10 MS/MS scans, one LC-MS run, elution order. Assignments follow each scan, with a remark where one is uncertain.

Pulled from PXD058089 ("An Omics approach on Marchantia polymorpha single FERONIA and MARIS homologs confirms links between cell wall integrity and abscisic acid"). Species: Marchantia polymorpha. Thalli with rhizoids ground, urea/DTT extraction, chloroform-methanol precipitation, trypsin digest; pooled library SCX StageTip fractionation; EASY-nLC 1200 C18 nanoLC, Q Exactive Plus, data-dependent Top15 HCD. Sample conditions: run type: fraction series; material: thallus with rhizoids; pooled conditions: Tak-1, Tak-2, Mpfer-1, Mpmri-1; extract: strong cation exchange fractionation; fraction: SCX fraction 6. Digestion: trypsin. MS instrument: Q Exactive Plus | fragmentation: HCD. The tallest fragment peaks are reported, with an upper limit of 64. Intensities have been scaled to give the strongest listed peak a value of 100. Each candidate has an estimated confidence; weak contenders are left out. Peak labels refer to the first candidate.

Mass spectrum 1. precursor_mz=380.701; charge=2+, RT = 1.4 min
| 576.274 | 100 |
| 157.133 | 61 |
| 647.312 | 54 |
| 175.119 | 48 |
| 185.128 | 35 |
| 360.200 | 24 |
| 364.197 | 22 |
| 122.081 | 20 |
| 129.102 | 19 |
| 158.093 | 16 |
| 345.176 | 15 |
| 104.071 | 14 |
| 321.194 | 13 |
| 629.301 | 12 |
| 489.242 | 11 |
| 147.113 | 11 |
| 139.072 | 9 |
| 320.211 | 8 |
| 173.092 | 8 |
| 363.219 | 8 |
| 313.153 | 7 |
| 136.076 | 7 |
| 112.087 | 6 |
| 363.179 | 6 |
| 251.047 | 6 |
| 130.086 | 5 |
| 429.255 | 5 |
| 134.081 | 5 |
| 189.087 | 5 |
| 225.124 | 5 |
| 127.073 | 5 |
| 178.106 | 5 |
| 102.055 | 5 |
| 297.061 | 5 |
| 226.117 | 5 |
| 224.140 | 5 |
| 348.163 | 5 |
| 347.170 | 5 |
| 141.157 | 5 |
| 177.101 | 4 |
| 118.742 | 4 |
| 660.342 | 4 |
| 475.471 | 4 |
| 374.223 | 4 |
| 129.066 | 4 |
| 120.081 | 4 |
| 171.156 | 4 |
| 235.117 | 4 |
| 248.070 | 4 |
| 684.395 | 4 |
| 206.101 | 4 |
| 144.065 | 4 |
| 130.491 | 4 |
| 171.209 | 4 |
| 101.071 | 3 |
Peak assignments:
  175.12 y1 +R
  360.20 y3 +GQ
  489.24 y4 +E
  576.27 y5 +S
  647.31 y6 +A
  185.13 b2 +LA
  158.09 y1-NH3
  629.30 y6-H2O
  157.13 a2
  101.07 imm. Q
  102.06 imm. E
  112.09 imm. R-NH3
Interpretation: LASEGQR
Estimated confidence: high
Modifications: none
Explained intensity: 56%
Backbone bonds with an ion: 5 of 6
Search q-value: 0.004
Order not fixed by the main ion series: G5-Q6

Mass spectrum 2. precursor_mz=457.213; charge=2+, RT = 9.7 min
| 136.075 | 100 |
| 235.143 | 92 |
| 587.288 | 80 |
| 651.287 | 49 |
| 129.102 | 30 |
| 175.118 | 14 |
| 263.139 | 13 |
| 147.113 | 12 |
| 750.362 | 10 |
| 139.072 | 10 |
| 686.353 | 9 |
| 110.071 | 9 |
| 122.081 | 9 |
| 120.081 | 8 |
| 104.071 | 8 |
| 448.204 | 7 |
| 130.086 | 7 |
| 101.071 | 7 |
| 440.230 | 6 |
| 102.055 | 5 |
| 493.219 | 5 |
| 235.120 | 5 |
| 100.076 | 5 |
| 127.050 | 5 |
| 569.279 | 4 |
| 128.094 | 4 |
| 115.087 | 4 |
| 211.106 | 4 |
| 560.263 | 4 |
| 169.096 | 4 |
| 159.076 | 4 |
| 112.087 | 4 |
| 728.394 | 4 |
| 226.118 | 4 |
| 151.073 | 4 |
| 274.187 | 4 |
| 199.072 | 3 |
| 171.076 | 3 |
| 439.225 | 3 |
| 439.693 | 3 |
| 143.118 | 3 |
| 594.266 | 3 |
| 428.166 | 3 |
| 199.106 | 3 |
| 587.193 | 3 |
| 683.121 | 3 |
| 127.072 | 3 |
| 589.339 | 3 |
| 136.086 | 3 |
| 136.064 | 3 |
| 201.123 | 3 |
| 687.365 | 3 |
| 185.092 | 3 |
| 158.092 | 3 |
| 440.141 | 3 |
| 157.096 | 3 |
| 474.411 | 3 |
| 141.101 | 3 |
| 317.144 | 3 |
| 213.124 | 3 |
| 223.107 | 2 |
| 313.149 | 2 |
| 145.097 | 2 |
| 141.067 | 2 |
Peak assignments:
  175.12 y1 +R
  493.22 y4 +NGM[Oxidation]
  594.27 y5 +T
  651.29 y6 +G
  750.36 y7 +V
  263.14 b2 +YV
  158.09 y1-NH3
  587.29 y6-CH4SO
  317.14 y6-H2O(2+)
  686.35 y7-CH4SO
  235.14 a2
  448.20 precursor-H2O(2+)
  129.10 internal VG-CO
  141.07 internal GT-H2O
  157.10 internal VG
  159.08 internal GT
  112.09 imm. R-NH3
  136.08 imm. Y
Interpretation: YVGTNGM[Oxidation]R
Estimated confidence: moderate

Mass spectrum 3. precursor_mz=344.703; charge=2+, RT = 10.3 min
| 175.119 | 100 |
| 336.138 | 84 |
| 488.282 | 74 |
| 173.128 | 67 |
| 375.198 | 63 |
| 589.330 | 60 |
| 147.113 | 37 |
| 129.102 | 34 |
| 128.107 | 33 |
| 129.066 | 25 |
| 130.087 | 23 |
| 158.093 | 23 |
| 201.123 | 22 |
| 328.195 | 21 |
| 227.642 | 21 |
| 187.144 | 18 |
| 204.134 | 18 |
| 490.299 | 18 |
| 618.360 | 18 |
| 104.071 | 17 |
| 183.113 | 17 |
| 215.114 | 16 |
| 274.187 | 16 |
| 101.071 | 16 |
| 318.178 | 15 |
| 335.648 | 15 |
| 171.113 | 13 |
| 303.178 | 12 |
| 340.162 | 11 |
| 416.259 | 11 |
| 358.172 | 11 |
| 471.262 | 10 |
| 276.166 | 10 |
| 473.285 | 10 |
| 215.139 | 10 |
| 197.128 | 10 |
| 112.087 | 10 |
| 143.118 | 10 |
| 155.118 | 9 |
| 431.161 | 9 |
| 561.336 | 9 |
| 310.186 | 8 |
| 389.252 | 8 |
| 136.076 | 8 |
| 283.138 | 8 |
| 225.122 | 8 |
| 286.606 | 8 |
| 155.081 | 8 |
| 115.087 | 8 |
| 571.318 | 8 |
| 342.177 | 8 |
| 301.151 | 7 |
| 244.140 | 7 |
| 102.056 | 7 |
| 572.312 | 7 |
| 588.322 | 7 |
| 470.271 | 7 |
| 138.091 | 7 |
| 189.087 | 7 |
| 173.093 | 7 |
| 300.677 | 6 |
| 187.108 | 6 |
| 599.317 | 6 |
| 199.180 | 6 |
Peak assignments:
  147.11 y1 +K
  204.13 y2 +G
  318.18 y3 +N
  375.20 y4 +G
  488.28 y5 +L
  589.33 y6 +T
  201.12 b2 +VT
  129.10 y1-H2O
  130.09 y1-NH3
  187.11 y2-NH3
  301.15 y3-NH3
  358.17 y4-NH3
  571.32 y6-H2O
  183.11 b2-H2O
  173.13 a2
  342.18 internal LGNG
Interpretation: VTLGNGK
Estimated confidence: very high
Modifications: none
Explained intensity: 39%
Backbone bonds with an ion: 6 of 6
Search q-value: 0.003
Order not fixed by the main ion series: none

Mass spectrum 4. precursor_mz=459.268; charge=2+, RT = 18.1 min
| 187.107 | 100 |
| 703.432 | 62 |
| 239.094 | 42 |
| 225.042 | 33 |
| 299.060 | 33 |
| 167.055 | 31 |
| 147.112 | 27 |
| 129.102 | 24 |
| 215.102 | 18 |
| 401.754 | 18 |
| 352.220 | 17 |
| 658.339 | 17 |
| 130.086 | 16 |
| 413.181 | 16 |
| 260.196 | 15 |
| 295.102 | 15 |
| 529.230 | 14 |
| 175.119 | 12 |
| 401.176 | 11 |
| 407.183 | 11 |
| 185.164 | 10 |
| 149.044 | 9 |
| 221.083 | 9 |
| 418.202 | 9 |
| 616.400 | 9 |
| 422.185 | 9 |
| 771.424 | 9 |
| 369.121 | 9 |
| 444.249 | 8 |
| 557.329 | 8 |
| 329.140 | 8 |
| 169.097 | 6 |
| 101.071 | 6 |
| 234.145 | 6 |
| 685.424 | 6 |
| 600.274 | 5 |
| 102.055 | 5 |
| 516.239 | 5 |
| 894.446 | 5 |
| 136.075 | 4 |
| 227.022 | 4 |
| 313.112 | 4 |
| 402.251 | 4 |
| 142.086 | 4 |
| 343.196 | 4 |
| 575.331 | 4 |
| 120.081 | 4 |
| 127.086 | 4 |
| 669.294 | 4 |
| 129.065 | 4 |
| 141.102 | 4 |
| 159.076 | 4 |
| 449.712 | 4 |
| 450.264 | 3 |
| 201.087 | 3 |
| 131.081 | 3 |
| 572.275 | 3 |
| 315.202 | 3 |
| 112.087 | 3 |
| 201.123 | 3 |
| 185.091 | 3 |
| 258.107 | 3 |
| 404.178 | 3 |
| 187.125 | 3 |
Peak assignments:
  147.11 y1 +K
  260.20 y2 +L
  616.40 y5 +VKE
  187.11 b2 +VS
  658.34 b6
  771.42 b7 +L
  129.10 y1-H2O
  130.09 y1-NH3
  169.10 b2-H2O
  450.26 precursor-H2O(2+)
  343.20 internal DVK
  102.06 imm. E
Interpretation: VSDVKELK
Estimated confidence: low
Close rivals: VSEKDVLK, very low
The fragments do not clearly separate these candidates.

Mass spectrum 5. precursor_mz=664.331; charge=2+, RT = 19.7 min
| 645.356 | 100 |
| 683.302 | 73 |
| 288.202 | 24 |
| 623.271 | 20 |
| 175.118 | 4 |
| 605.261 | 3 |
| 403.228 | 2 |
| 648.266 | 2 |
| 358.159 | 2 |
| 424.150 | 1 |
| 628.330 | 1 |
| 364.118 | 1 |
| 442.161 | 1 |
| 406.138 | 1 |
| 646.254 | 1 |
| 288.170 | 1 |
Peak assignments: no assignments
Interpretation: no peptide assigned

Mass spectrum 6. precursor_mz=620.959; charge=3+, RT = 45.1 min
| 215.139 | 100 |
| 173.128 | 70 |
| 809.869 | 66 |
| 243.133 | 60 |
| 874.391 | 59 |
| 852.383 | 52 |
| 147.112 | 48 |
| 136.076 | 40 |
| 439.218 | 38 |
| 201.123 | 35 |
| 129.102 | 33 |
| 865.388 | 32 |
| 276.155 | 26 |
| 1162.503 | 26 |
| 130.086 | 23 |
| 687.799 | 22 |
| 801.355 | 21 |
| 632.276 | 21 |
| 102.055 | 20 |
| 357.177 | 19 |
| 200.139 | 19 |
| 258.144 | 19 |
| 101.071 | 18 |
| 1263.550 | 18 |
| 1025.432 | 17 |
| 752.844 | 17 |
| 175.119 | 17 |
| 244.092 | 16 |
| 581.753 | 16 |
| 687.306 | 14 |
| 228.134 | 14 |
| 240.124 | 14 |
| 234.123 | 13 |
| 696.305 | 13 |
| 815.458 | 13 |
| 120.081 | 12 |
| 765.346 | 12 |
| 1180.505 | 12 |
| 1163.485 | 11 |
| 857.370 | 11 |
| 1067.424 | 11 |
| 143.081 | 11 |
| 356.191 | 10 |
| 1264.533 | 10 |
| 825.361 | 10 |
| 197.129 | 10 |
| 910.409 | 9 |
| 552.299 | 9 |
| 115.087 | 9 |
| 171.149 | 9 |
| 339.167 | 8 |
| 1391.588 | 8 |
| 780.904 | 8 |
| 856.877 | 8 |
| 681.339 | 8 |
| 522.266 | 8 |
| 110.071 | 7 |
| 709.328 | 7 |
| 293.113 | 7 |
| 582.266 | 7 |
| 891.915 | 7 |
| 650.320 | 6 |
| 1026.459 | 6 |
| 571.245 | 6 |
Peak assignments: no assignments
Interpretation: unidentified

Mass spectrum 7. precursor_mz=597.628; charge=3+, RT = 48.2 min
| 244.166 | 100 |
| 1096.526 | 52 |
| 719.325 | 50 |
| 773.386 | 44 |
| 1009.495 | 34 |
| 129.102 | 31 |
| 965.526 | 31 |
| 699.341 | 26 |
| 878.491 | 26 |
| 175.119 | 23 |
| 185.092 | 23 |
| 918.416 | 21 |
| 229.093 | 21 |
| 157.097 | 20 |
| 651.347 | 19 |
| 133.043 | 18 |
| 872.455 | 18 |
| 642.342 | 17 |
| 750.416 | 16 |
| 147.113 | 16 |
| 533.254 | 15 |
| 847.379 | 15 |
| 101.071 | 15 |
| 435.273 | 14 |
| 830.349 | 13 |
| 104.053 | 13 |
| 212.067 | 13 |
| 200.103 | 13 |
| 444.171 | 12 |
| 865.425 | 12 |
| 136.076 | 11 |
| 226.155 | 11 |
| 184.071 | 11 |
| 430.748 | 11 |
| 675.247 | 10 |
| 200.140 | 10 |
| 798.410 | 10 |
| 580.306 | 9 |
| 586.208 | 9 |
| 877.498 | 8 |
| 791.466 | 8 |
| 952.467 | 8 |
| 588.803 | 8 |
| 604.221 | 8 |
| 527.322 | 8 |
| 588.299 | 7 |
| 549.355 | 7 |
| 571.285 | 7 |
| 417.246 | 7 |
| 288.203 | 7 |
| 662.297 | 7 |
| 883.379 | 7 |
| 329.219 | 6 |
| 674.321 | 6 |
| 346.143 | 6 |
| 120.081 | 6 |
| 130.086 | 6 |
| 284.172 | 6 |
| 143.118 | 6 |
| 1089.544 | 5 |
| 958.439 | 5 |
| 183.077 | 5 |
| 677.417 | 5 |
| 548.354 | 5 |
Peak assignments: no assignments
Interpretation: not identified

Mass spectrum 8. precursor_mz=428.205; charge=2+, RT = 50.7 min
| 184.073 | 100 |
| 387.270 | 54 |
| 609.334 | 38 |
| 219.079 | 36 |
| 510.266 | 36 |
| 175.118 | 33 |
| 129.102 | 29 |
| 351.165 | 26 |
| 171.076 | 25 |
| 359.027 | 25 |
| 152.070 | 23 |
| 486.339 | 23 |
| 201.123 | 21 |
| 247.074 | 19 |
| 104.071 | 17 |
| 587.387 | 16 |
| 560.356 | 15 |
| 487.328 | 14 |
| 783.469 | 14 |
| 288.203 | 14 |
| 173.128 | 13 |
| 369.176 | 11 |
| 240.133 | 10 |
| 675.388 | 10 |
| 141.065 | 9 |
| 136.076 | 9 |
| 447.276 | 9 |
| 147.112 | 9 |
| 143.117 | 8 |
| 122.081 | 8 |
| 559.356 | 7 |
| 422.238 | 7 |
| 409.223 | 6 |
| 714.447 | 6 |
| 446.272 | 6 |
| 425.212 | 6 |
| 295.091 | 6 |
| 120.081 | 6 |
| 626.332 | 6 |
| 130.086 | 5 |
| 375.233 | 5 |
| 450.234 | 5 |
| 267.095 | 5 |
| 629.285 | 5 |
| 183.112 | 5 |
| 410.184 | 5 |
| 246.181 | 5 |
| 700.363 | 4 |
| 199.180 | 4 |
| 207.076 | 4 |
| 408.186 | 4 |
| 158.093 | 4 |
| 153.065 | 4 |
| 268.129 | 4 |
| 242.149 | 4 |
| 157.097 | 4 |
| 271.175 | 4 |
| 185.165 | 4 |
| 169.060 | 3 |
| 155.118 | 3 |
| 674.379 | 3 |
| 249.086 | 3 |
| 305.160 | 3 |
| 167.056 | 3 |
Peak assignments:
  175.12 y1 +R
  409.22 y3 +SF
  510.27 y4 +T
  609.33 y5 +V
  247.07 b2 +DM
  158.09 y1-NH3
  305.16 y2-NH3
  219.08 a2
  120.08 imm. F
Interpretation: DMVTSFR
Estimated confidence: moderate

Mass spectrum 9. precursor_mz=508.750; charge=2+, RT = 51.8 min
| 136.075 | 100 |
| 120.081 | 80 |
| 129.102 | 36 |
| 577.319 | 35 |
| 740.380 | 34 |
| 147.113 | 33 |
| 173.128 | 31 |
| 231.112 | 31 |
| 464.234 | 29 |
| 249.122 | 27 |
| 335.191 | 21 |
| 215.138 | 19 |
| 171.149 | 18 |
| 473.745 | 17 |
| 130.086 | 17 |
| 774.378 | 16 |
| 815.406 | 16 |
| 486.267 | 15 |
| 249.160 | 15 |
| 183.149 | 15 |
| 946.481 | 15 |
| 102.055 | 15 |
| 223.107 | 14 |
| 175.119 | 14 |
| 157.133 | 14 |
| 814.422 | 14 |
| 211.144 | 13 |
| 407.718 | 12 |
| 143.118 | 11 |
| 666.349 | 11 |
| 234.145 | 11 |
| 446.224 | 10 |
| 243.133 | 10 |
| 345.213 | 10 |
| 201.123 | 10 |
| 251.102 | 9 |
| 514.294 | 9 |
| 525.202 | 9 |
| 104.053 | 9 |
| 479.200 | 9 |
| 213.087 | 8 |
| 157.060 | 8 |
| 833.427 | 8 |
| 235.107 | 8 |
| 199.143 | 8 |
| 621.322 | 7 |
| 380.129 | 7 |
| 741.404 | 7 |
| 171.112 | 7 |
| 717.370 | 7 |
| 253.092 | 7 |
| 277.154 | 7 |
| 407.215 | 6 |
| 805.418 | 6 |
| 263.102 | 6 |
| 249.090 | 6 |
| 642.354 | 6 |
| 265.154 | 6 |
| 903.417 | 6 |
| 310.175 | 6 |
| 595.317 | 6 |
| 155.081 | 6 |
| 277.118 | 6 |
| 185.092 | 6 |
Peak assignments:
  147.11 y1 +K
  234.15 y2 +S
  335.19 y3 +T
  464.23 y4 +E
  577.32 y5 +L
  740.38 y6 +Y
  277.12 b2 +EF
  129.10 y1-H2O
  130.09 y1-NH3
  446.22 y4-H2O
  102.06 a1
  249.12 a2
  215.14 internal LE-CO
  243.13 internal LE
  249.16 internal YL-CO
  277.15 internal YL
  120.08 imm. F
  136.08 imm. Y
Interpretation: EFYLETSK
Estimated confidence: very high
Modifications: none
Explained intensity: 51%
Backbone bonds with an ion: 6 of 7
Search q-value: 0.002
From protein: CYRIA/CYRIB Rac1 binding domain-containing protein (Mp_5g00460, A0AAF6BDG3)
Residues: 589-596
Species: Marchantia polymorpha
Order not fixed by the main ion series: E1-F2

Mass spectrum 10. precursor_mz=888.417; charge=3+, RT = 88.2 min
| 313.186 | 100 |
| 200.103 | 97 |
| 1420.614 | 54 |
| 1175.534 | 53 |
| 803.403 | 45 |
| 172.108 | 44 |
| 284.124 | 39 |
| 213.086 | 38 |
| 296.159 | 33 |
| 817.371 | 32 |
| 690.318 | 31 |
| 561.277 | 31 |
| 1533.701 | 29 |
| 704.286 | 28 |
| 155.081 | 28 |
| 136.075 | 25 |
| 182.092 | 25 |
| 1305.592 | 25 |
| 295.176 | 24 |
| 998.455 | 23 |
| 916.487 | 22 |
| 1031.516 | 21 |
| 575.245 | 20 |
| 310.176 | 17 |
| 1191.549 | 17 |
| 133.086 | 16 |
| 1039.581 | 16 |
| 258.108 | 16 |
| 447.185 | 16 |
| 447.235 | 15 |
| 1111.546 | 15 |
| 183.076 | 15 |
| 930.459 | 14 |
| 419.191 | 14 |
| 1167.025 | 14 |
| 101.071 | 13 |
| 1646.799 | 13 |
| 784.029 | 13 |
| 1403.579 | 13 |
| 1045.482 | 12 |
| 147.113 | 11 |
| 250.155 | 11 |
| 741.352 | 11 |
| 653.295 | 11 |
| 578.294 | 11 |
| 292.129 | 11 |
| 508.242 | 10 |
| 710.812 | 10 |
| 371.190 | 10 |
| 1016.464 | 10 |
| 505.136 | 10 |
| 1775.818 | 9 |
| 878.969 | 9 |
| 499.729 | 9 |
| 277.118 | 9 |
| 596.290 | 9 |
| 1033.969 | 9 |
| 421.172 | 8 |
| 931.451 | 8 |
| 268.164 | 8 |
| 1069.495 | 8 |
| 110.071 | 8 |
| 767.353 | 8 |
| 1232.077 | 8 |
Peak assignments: no assignments
Interpretation: unknown